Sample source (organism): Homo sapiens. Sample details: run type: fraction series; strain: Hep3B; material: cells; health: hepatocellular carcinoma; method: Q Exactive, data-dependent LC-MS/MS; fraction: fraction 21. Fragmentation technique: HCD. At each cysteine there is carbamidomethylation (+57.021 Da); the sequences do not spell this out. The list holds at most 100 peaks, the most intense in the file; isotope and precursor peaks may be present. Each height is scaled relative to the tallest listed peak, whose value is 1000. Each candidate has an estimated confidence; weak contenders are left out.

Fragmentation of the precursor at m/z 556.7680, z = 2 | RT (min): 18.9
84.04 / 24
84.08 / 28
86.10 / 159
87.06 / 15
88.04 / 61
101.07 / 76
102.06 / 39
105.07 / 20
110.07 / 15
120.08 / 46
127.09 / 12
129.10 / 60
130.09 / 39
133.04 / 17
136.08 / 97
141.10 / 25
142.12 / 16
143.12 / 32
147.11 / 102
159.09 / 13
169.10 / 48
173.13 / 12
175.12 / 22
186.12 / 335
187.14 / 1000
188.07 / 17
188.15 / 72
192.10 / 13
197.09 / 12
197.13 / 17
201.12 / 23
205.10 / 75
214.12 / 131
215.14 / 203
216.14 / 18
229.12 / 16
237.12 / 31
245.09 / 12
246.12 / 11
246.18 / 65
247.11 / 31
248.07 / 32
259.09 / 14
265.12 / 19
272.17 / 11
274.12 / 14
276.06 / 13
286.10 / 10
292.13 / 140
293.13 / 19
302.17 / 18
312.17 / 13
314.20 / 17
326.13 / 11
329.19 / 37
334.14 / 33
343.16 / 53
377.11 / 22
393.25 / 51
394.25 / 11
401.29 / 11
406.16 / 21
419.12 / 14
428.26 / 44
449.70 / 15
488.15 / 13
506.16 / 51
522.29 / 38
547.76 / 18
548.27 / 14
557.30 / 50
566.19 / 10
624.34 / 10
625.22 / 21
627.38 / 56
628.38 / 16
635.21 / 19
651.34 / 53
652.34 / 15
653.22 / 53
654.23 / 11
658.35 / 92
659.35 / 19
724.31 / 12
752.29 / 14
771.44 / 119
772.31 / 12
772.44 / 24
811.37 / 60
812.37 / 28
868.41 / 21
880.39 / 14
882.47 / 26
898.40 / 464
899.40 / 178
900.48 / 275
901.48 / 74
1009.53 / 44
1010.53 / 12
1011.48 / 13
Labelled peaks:
147.11	y1
246.18	y2
393.25	y3
522.29	y4
651.34	y5
811.37	y6
898.40	y7
449.70	y7^2
1011.48	y8
215.14	b2
302.17	b3
129.10	y1-H2O
130.09	y1-NH3
880.39	y7-H2O
197.13	b2-H2O
187.14	a2
547.76	parent-H2O^2
173.13	int LS-CO
201.12	int LS
248.07	int SC
259.09	int EE
377.11	int SCE
419.12	int CEE
506.16	int SCEE
566.19	int CEEF
84.04	immonium E-H2O
84.08	immonium K-NH3
86.10	immonium L/I
102.06	immonium E
120.08	immonium F
133.04	immonium C(cam)
188.15	a2 iso1
216.14	b2 iso1
394.25	y3 iso1
652.34	y5 iso1
812.37	y6 iso1
899.40	y7 iso1
Proposed peptide: TLSCEEFVK
How sure: 0.99
Monoisotopic mass: 1111.5220 Da | Mass error: -0.5 ppm | Bond coverage: 8 of 8 | From protein: Persulfide dioxygenase ETHE1, mitochondrial (ETHE1, O95571) | Protein's organism: Homo sapiens | Order not fixed by the main ion series: none